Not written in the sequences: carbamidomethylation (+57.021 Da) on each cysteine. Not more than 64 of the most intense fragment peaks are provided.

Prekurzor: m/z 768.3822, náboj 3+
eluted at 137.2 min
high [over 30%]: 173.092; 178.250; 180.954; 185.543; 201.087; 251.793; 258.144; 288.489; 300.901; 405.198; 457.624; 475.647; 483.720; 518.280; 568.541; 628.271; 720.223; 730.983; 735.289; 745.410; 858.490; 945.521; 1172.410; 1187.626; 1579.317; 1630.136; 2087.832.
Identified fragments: [(405.198, "y3+"), (518.280, "y4+"), (745.410, "y6+"), (858.490, "y7+"), (945.521, "y8+"), (1187.626, "y10+"), (258.144, "b2+"), (628.271, "b6-H2O+")]
Rank 1: EKMDAAIEDLNQSLNLLEEK
Certainty: fairly high
Not ruled out: none found
Elemental formula: C97H163N25O37S | Share of listed intensity explained: 40% | Residues whose order the peaks leave open: E1-K2, M3-L10, N11-Q12, N15-L16, E18-K20

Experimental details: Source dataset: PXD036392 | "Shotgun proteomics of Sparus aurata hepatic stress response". Source species: Sparus aurata. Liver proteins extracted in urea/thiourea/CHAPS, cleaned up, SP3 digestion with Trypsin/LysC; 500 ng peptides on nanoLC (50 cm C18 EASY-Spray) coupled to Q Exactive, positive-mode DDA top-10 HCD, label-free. The sample: material: liver; trial: net handling; time: 45 days. Cleaved with trypsin. Mass spectrometer: Q Exactive.